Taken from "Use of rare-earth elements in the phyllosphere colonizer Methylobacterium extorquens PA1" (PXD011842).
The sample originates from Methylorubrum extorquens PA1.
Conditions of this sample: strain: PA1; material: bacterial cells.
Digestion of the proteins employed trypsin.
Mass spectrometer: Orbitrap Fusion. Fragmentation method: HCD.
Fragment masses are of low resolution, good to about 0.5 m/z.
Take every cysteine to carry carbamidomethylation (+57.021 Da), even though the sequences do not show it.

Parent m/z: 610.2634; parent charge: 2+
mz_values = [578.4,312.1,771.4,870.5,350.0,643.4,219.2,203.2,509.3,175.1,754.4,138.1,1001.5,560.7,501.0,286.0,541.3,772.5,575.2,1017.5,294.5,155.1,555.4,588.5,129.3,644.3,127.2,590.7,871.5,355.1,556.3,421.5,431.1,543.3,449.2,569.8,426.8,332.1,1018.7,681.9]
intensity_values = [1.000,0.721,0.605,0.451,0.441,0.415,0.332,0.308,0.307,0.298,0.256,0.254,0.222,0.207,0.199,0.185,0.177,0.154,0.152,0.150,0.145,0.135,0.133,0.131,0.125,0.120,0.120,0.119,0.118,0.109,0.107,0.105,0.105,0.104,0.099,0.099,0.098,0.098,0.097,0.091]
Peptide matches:
1. AMM(+15.99)VQSEDHR: 80%
2. AM(+15.99)MVQSEDHR: 20%
The site of the modification is ambiguous.
Protein's organism: Methylorubrum extorquens
Annotation (top candidate): 312.1: y2; 643.4: y5; 771.4: y6; 870.5: y7; 1017.5: y8; 509.3: y8++; 203.2: b2; 350.0: b3; 449.2: b4; 754.4: y6-NH3; 332.1: b3-H2O; 431.1: b4-H2O; 175.1: y1 or a2; 644.3: y5 iso1; 772.5: y6 iso1; 871.5: y7 iso1